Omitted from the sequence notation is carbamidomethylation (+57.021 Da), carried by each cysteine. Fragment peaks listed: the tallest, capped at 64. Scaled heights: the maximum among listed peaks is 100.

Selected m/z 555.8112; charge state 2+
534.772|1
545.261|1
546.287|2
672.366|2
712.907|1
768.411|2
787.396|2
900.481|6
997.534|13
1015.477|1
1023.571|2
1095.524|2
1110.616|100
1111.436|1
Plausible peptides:
#1 LPLDK[hydroxyisobutyryl]DPAR (probable)
Modifications: hydroxyisobutyrylation on K5; Calculated mass: 1109.6081 Da; Precursor error: -0.2 ppm; Bond coverage: 5 of 8; Taxon: Mus musculus; Order taken from the database: K5-D6, P7-R9
Annotated peaks: 1110.62 is parent | 997.53 is y8 | 900.48 is y7 | 787.40 is y6 | 672.37 is y5 | 768.41 is b6

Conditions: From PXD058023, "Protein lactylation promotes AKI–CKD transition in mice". The specimen is from Mus musculus. Sample conditions: material: kidney. Proteins were cut into peptides with trypsin. MS used: timsTOF Pro. Fragment peaks have been charge-reduced to 1+ wherever their charge could be determined.